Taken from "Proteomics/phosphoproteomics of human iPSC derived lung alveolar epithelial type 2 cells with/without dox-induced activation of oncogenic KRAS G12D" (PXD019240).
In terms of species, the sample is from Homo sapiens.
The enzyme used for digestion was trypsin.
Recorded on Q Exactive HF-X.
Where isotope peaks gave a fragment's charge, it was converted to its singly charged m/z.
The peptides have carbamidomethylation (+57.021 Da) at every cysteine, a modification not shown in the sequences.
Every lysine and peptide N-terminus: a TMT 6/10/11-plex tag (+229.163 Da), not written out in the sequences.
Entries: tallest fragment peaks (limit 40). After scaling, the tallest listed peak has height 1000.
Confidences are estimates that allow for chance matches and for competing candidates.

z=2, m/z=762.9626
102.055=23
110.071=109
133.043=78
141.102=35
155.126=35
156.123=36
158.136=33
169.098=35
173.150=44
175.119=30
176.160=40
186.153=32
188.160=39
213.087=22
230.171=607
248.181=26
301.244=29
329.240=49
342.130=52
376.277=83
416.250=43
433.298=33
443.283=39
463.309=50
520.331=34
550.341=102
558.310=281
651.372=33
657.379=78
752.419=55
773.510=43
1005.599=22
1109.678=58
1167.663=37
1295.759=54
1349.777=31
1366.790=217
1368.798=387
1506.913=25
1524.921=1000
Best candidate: WKTMSGK
Conf.: 0.90
Lower-ranked matches: none in contention
Modifications: only the fixed ones
Share of listed intensity explained: 50%
Backbone bonds with an ion: 6 of 6
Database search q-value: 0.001
Source protein: High mobility group protein B3 (HMGB3, O15347)
Order not fixed by the main ion series: none
Ions assigned:
- 230.17: whole tag
- 376.28: y1
- 416.25: b1
- 433.30: y2
- 520.33: y3
- 651.37: y4
- 752.42: y5
- 773.51: b2
- 1005.60: b4
- 1109.68: y6
- 1524.92: parent